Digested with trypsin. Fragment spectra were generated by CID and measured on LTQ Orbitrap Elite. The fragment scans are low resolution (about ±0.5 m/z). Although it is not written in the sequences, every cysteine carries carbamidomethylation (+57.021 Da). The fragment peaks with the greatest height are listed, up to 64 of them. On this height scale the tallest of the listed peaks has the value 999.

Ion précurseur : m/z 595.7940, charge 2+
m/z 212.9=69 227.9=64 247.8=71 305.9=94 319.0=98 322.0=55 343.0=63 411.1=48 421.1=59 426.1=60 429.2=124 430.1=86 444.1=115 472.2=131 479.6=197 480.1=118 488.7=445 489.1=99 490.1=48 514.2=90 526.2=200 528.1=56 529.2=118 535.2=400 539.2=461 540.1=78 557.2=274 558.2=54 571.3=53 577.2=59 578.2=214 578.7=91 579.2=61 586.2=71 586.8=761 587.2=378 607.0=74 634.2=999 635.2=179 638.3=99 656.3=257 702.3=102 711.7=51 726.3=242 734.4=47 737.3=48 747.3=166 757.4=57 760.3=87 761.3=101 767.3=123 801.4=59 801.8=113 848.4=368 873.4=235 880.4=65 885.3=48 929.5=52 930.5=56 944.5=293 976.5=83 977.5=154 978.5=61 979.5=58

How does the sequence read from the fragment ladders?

For the precursor at m/z 595.7940 in charge state 2+, the neutral mass is 1189.573 Da.

y series | from C-terminus | start H2O + H+ (19.018):
y2 305.9: +286.9 = a gap consistent with M + R, or T + W
y3 421.1: +115.2 = D
y4 535.2: +114.1 = N
y5 634.2: +99.0 = V
y6 747.3: +113.1 = L/I
y7 848.4: +101.1 = T
y8 976.5: +128.1 = K/Q
From the end of the y ladder to the whole peptide (MH+): 214.1 = a gap consistent with D + V, or L/I + T

b ions: N-terminus first, starting mass one proton (1.007):
b 343.0: +342.0 = a gap consistent with R + W
b 444.1: +101.1 = T
b 557.2: +113.1 = L/I
b 656.3: +99.1 = V
b 885.3: +229.0 = a gap consistent with D + N, or K/Q + T
From: last b ion; to: whole peptide (MH+ - H2O); difference: 287.3 = a gap consistent with M + R, or T + W

From these steps alone: <214.1>(K/Q)TLVND<286.9>. Each L may be isoleucine.

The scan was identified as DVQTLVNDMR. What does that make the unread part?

DV accounts for the 214.1 gap (calc. 214.095).
MR accounts for the 286.9 gap (calc. 287.142).
The whole peptide comes to 1189.576 Da, against 1189.573 measured.

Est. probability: 99%
Labelled peaks: y(2) = 305.9; y(3) = 421.1; y(4) = 535.2; y(5) = 634.2; y(6) = 747.3; y(7) = 848.4; y(8) = 976.5; y(8)²⁺ = 488.7; b(3) = 343.0; b(4) = 444.1; b(5) = 557.2; b(6) = 656.3; b(8) = 885.3; b(4)-H2O = 426.1; b(5)-H2O = 539.2; b(6)-H2O = 638.3; a(5) or y(9)-H2O²⁺ = 529.2; precursor-H2O²⁺ = 586.8; b(5) 13C = 558.2; y(5) 13C = 635.2